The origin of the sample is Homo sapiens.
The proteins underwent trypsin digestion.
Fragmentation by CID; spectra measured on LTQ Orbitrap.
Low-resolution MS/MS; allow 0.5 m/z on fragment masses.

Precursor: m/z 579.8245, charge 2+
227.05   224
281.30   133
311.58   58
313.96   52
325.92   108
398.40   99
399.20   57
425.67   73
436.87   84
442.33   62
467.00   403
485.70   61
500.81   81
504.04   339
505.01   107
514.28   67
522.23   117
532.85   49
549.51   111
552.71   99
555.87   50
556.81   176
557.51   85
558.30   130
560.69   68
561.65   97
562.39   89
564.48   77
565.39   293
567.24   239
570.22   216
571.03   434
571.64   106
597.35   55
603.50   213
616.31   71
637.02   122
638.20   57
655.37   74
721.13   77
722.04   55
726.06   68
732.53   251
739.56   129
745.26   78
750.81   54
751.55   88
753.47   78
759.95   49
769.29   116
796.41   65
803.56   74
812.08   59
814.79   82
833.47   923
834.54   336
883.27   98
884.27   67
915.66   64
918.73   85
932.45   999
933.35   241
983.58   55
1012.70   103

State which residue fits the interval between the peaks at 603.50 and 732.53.
The match is glutamate (E): gap 129.03, residue mass 129.04.

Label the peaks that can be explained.
b2 (227.05), y8(2+) (467.00), y4 (504.04), y4 isotope (505.01), precursor-H2O(2+) (571.03), precursor-NH3(2+) (571.64), y5 (603.50), b6 (655.37), y6 (732.53), b7-H2O (751.55), b7 (769.29), y7 (833.47), y7 isotope (834.54), y8 (932.45), y8 isotope (933.35), b9 (1012.70)

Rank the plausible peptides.
ILVTEVNNEK [high]